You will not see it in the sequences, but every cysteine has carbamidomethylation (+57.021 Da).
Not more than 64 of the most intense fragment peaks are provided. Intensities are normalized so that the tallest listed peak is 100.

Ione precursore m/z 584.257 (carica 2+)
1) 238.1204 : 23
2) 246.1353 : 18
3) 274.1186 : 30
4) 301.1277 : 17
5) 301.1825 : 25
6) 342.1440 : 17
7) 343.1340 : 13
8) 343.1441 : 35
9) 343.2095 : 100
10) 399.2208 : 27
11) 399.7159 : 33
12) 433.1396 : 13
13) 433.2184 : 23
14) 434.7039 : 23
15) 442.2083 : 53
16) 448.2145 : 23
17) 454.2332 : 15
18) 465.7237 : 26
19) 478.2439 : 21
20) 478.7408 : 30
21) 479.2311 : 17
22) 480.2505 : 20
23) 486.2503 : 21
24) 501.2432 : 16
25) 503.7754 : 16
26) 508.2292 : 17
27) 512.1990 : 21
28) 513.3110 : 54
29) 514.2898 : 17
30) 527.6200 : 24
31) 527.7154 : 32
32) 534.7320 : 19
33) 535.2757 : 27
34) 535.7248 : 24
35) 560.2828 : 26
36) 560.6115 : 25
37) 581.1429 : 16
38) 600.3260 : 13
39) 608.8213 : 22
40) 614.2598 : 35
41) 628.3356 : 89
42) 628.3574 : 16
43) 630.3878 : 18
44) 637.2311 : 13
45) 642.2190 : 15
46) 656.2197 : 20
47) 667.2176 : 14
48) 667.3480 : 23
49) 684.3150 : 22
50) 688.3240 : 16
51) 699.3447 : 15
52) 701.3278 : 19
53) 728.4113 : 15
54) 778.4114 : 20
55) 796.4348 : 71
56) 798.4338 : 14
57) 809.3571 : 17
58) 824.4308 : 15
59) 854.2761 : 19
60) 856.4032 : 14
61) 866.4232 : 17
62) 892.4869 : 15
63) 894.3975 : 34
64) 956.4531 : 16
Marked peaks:
y3	343.21
y5	513.31
y6	628.34
y8	894.40
y9^2	527.72
b2	274.12
y8-H3PO4	796.43
y9-H3PO4	956.45
b3-H3PO4	343.14
b4-H3PO4	442.21
b6-H3PO4	614.26
precursor-H3PO4^2	535.28
Candidate: ICS[+79.9663]VDGIPAR
Confidence: 0.99
Other contenders: none close
Modifications: phosphorylation on S3
Theoretical neutral mass: 1166.5155 Da
Matched intensity: 37%
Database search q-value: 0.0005
Organism: Homo sapiens
Observed mass: 1166.499 Da
Residues the ladder does not order: S3-V4, G6-I7, P8-R10

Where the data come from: Species sampled: Homo sapiens. Tissue ground in liquid nitrogen, Triton X-100 lysis, TCA precipitation, trypsin digestion; IMAC phosphopeptide enrichment for phosphoproteome; nanoElute nanoLC on 25 cm C18 column, timsTOF Pro in PASEF mode. The digest was prepared with trypsin.